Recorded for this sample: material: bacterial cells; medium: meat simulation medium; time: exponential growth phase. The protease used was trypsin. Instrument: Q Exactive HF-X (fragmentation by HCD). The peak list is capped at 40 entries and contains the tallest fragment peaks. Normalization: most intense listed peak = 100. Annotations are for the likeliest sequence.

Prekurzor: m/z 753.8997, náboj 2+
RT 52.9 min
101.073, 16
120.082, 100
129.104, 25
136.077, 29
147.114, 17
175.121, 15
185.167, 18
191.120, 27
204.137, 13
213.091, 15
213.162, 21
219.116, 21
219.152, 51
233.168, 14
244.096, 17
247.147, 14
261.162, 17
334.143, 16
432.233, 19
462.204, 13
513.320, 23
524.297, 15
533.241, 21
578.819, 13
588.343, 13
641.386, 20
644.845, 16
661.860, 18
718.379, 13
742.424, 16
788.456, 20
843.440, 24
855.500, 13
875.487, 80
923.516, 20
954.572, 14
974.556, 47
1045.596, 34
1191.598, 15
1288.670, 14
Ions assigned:
* 147.114 = y1+
* 204.137 = y2+
* 432.233 = y4+
* 788.456 = y7+
* 875.487 = y8+
* 974.556 = y9+
* 1045.596 = y10+
* 644.845 = y12++
* 718.379 = y13++
* 219.116 = b2+
* 334.143 = b3+
* 462.204 = b4+
* 533.241 = b5+
* 129.104 = y1-H2O+
* 578.819 = y11-NH3++
* 191.120 = a2+
* 244.096 = internal-DQ
* 101.073 = immonium Q
* 120.082 = immonium F
Putative IDs:
* AFDQAVSSLRPMGK [99%]
Calculated monoisotopic mass: 1505.7660 Da
Error: +12.5 ppm
Matched intensity: 57%
Backbone bonds with an ion: 10 of 13
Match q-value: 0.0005
Peptide ends: one end was not made by the enzyme
Stretches of unproven order: S8-R10, P11-M12